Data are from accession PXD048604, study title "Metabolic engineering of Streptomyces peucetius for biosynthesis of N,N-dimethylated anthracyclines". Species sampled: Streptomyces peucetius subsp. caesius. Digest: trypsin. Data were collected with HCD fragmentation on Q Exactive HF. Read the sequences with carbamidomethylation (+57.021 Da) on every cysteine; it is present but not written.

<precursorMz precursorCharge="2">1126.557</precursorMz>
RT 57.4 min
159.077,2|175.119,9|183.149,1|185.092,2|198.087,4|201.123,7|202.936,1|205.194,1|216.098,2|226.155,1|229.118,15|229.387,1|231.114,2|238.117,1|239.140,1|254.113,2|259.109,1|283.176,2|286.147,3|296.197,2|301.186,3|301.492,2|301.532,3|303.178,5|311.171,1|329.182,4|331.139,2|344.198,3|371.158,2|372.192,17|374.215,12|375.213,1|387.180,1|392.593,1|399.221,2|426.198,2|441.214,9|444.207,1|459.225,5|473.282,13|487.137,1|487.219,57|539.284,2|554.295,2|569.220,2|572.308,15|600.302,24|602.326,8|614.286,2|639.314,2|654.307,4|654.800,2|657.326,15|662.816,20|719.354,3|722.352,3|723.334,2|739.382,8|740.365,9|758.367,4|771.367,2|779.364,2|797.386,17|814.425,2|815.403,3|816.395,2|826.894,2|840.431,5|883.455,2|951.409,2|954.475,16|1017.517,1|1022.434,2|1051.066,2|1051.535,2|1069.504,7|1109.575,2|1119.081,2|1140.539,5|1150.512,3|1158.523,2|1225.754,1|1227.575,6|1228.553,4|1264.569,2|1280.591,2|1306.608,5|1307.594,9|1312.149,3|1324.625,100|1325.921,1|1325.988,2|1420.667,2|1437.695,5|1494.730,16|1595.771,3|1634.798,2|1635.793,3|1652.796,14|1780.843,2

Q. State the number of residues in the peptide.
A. 21 residues long.

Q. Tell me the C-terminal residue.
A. Arginine, written R.

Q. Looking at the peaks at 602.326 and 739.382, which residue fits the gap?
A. That is a gap of 137.056, so it matches histidine (H) (residue mass 137.059).

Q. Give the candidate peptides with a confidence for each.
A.
1. [-17.0265]-QFLDIGTGLPSADNTHEVAQR (confidence 99%)

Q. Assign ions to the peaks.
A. 1324.63 (y12), 487.22 (b4), 600.30 (b5), 662.82 (y12++), 372.19 (b3), 797.39 (b8-H2O), 954.48 (y8), 1494.73 (y14), 572.31 (a5), 229.12 (LD internal), 657.33 (b6), 1652.80 (y16), 473.28 (y4), 374.22 (y3), 1307.59 (y12-NH3), 175.12 (y1), 740.37 (b7-H2O), 739.38 (y6), 602.33 (y5), 201.12 (LD-CO internal), 1069.50 (y9), 1227.58 (y11), 459.23 (a4), 840.43 (y7), 1140.54 (y10), 1306.61 (y12-H2O), 303.18 (y2), 1437.70 (y13), 654.31 (y12-NH3++), 329.18 (IGTG internal), 198.09 (NT-H2O internal), 758.37 (b7), 1595.77 (y15), 344.20 (a3), 719.35 (y13++), 286.15 (y2-NH3), 815.40 (b8), 1635.79 (y16-H2O M+1), 722.35 (y6-NH3), 826.89 (y16++), 639.31 (b6-H2O), 614.29 (y11++), 216.10 (NT internal), 371.16 (PSAD internal), 883.46 (y17++), 399.22 (LDIG internal), 1634.80 (y16-H2O), 1420.67 (y13-NH3), 159.08 (GT internal), 231.11 (a2), 185.09 (PS internal), 259.11 (b2)

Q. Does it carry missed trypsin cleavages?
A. Count: 0.